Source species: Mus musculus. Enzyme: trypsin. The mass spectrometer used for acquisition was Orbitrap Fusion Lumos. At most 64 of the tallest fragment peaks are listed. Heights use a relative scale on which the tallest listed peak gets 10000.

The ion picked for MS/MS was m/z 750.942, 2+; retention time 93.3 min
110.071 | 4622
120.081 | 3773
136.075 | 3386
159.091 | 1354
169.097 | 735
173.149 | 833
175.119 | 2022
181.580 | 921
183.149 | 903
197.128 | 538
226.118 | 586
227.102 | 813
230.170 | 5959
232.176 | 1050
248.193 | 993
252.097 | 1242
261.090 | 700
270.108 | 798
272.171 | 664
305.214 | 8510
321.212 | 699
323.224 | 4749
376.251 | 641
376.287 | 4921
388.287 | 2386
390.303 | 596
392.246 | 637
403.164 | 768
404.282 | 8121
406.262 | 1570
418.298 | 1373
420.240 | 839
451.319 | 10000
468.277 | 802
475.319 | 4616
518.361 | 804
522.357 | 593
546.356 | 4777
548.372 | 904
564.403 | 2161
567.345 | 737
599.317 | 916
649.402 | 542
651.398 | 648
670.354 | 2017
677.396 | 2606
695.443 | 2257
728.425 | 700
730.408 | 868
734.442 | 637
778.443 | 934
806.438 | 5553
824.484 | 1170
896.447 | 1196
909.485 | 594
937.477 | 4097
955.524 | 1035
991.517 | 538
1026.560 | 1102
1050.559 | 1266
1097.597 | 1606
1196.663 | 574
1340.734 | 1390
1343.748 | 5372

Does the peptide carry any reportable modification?
Yes. Modification list: a TMTpro tag on the N-terminus and a TMTpro tag on K8.

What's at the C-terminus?
K, that is, lysine.

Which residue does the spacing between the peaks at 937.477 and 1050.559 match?
The peaks are 113.082 apart, matching leucine or isoleucine (L/I) with residue mass 113.084.

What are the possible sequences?
[TMTpro]-VAAMEMLK[TMTpro]
Estimated probability: 99%

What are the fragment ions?
451.319 [y1], 305.214 [whole tag], 404.282 [b1], 806.438 [b5], 376.287 [a1], 546.356 [b3], 475.319 [b2], 937.477 [b6], 677.396 [b4], 695.443 [y3], 564.403 [y2], 1097.597 [y7], 1050.559 [b7], 824.484 [y4], 1026.560 [y6], 955.524 [y5], 778.443 [a5], 518.361 [a3], 403.164 [int AAME], 261.090 [int ME], 909.485 [a6], 649.402 [a4]

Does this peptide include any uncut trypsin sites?
It has none.

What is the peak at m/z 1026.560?
m/z 1026.560, ion y6, the last 6 residues (AMEMLK), charge 1+.